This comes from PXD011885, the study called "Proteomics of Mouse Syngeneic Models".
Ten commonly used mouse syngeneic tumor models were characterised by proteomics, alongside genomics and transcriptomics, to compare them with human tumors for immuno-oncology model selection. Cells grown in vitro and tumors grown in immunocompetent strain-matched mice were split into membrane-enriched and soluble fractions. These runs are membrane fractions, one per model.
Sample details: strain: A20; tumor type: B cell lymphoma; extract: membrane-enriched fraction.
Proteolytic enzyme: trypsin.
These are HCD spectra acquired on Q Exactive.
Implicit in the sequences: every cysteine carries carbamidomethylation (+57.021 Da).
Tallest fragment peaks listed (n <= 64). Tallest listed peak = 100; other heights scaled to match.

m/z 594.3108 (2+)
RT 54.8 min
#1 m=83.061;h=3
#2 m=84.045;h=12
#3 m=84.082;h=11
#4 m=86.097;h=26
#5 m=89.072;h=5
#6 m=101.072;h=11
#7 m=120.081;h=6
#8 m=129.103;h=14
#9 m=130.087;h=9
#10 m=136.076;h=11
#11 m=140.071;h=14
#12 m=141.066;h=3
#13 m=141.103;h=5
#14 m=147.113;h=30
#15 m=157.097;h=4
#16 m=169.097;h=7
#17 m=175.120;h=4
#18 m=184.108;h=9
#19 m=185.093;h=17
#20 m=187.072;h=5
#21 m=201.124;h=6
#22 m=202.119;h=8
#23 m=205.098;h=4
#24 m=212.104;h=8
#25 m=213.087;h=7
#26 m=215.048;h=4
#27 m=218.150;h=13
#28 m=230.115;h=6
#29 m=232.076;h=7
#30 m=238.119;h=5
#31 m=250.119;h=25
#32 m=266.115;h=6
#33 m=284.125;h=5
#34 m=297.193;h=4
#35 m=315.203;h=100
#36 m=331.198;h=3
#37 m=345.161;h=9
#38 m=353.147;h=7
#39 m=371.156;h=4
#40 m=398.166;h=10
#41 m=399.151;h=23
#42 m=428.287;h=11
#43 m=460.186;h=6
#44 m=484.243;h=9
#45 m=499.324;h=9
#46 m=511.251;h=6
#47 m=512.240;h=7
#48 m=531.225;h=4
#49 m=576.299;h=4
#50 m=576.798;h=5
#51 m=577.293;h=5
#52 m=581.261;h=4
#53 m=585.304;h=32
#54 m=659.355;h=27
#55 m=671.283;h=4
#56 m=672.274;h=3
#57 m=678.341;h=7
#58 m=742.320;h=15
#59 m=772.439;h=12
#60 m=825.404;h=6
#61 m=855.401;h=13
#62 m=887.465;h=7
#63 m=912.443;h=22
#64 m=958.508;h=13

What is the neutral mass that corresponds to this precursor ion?
The calculation (m/z − 1.00728) × 2 returns 1186.607 Da.

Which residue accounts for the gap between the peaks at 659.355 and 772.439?
Observed difference: 113.084. Matching residue: leucine or isoleucine (L/I). Residue mass: 113.084.

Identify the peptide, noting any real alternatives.
QTADICALPAK, probability 0.99

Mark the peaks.
y(1) 147.113
y(2) 218.150
y(3) 315.203
y(4) 428.287
y(5) 499.324
y(6) 659.355
y(7) 772.439
y(8) 887.465
y(9) 958.508
b(2) 230.115
y(1)-H2O 129.103
y(1)-NH3 130.087
y(2)-NH3 201.124
y(3)-H2O 297.193
b(2)-H2O 212.104
b(2)-NH3 213.087
b(3)-NH3 284.125
b(4)-H2O 398.166
b(4)-NH3 399.151
b(5)-H2O 511.251
b(5)-NH3 512.240
b(6)-H2O 671.283
b(7)-H2O 742.320
b(8)-H2O 855.401
a(1) 101.072
a(2) 202.119
prec-H2O 2+ 585.304
internal-PA-CO 141.103
internal-PA 169.097
internal-AD 187.072
internal-CA 232.076
internal-ICA 345.161
internal-ADIC 460.186
imm(Q-NH3) 84.045
imm(K-NH3) 84.082
imm(L/I) 86.097

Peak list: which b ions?
b2.

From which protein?
Leukocyte antigen CD37 (Cd37, Q61470), residues 212 to 222.

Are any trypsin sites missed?
No.

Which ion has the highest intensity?
Peak at m/z 315.203, assigned y(3): the last 3 residues (PAK), charge 1+.